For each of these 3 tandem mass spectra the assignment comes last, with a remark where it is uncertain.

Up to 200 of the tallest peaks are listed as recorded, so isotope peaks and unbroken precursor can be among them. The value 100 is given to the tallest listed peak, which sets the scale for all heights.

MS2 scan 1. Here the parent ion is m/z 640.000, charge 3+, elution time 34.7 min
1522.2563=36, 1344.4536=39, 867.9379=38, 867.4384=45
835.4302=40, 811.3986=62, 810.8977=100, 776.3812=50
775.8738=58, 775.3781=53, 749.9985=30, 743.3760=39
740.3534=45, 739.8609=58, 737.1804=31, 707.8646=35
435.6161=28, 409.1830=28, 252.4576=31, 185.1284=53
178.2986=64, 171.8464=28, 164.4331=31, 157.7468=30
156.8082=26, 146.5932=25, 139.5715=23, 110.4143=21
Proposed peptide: LALAAGPALRPDM(+15.99)SYAER
Probability: 0.60
Neutral mass: 1916.978 Da
Peak annotations: 810.8977 y15++, 811.3986 y15++ isotope, 775.8738 y14++ isotope, 739.8609 y13++, 775.3781 y14++, 185.1284 b2, 776.3812 y14++ 2nd isotope, 867.4384 y16++, 743.3760 y14-CH4SO++, 867.9379 y16++ isotope, 707.8646 y13-CH4SO++

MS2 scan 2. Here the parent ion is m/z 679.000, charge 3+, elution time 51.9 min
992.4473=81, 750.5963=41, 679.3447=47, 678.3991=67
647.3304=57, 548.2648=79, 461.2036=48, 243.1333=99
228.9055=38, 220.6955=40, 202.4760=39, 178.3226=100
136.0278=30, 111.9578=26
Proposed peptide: LEVPSEFLQDETVADTNK
Probability: 0.60
Neutral mass: 2033.978 Da
Peak annotations: 243.1333 b2, 992.4473 y9, 548.2648 y5, 647.3304 y6, 461.2036 int PSEF

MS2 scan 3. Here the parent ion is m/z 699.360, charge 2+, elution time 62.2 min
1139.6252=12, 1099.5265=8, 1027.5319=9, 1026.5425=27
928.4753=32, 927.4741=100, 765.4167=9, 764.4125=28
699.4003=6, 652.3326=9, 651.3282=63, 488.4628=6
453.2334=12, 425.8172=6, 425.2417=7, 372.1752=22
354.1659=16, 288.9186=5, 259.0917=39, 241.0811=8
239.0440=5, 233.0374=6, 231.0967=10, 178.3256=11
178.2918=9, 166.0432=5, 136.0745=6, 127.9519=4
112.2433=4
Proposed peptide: EEIVGVATFYNR
Probability: 0.90
Modifications: none
Neutral mass: 1396.705 Da
Peak annotations: 927.4741 y8, 259.0917 b2, 928.4753 y8 isotope, 1026.5425 y9, 372.1752 b3, 354.1659 b3-H2O, 1139.6252 y10, 453.2334 b4-H2O, 231.0967 a2, 241.0811 b2-H2O, 136.0745 immonium Y

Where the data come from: Sampled organism(s): Homo sapiens. Recorded for this sample: material: cells; strain: AGS gastric cancer cell line; extract: 3-10 kDa ultrafiltration fraction. Proteins were proteolysed with trypsin. The spectra were recorded on Orbitrap Fusion Lumos.